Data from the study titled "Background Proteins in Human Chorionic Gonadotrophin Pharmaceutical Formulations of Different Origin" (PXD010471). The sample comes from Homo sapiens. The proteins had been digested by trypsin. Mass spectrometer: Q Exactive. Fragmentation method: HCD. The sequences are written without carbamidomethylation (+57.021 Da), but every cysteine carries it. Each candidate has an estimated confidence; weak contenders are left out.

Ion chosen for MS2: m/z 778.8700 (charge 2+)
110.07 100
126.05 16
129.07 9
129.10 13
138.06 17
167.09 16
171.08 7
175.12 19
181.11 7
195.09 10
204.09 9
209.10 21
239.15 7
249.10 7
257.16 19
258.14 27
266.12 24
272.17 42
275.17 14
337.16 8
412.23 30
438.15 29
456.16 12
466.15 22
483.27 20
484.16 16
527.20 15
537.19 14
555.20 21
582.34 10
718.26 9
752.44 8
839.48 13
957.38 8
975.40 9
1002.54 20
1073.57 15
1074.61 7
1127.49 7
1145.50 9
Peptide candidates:
1. ECGHAYSGIVAHQK (confidence 99%)
PTMs: only the fixed ones
Molecular formula: C66H101N21O21S
Monoisotopic mass: 1555.7202 Da
Precursor error: +3.4 ppm
Bond coverage: 8 of 13
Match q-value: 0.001
Source protein: C-X-C motif chemokine 16 (CXCL16, Q9H2A7)
Position in protein: 101-114
Fragment matches:
110.07: imm H
129.10: y1-H2O
167.09: internal-GH-CO
181.11: internal-HA-CO
195.09: internal-GH
209.10: internal-HA
257.16: y2-H2O
258.14: y2-NH3
266.12: internal-HQ
275.17: y2
337.16: internal-AHQ
412.23: y3
456.16: a4
466.15: b4-H2O
483.27: y4
484.16: b4
527.20: a5
537.19: b5-H2O
555.20: b5
582.34: y5
718.26: b6
752.44: y7
839.48: y8
957.38: b9-H2O
975.40: b9
1002.54: y9
1073.57: y10
1127.49: b11-H2O
1145.50: b11